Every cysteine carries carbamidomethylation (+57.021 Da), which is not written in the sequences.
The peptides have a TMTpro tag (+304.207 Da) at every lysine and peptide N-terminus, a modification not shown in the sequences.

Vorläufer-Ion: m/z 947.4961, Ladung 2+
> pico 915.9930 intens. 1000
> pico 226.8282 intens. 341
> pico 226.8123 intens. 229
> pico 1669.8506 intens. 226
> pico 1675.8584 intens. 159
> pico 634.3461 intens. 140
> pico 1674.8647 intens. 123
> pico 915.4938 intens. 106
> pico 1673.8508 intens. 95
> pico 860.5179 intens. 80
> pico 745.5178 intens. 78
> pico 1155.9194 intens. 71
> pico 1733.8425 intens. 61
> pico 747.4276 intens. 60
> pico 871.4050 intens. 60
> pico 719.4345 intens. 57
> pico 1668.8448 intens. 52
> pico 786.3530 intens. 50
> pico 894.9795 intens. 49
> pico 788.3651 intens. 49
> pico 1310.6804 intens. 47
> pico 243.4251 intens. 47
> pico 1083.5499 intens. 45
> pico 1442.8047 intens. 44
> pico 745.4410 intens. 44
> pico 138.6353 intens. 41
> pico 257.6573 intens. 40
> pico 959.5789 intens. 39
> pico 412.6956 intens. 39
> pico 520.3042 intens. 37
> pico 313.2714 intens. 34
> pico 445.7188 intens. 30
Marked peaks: 788.3651 -> y7, 520.3042 -> b3, 634.3461 -> b4, 747.4276 -> b5, 860.5179 -> b6, 959.5789 -> b7, 871.4050 -> y8-CH4SO, 1083.5499 -> y10-CH4SO, 1310.6804 -> y12-CH4SO, 719.4345 -> a5, 915.4938 -> precursor-CH4SO^2
Putative IDs:
1) GSANILVM[Oxidation]PNMEAAR (confidence 85%)
Chemical formula: C73[13C]7H137N21[15N]2O25S2 | Calculated mass: 1892.9773 Da | Precursor mass error: +0.2 ppm | Explained intensity: 20% | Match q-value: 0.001 | Measured neutral mass: 1892.978 Da

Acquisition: The peptides result from digestion with trypsin. The mass spectrometer used for acquisition was Orbitrap Fusion Lumos.